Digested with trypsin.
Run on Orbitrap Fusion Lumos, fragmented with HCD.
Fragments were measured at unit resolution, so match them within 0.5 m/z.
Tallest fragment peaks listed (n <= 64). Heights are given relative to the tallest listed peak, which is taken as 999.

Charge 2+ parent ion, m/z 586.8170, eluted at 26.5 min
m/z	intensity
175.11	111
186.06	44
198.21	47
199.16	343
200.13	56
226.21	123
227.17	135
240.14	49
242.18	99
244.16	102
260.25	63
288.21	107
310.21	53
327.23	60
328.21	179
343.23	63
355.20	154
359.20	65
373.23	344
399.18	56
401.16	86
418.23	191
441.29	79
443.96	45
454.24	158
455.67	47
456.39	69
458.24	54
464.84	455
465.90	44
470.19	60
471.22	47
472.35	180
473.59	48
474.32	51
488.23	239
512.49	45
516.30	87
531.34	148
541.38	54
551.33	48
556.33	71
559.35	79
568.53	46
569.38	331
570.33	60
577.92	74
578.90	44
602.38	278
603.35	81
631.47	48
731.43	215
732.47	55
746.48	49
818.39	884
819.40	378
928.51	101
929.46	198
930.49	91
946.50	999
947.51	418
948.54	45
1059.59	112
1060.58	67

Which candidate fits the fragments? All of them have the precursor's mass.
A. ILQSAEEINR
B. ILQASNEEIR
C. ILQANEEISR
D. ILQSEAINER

Choice D, ILQSEAINER. The number of matched b and y ions is 9 for A, 8 for B, 7 for C and 11 for D.

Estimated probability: 99%
Labelled peaks:
- 946.50: y8
- 818.39: y7
- 464.84: y8-H2O++
- 947.51: y8 isotope
- 819.40: y7 isotope
- 199.16: a2
- 602.38: y5
- 731.43: y6
- 929.46: y8-NH3
- 418.23: y3
- 355.20: b3
- 531.34: y4
- 227.17: b2
- 1059.59: y9
- 175.11: y1
- 928.51: y8-H2O
- 930.49: y8-NH3 isotope
- 401.16: y3-NH3
- 603.35: y5 isotope
- 577.92: precursor-H2O++
- 1060.58: y9 isotope
- 327.23: a3
- 732.47: y6 isotope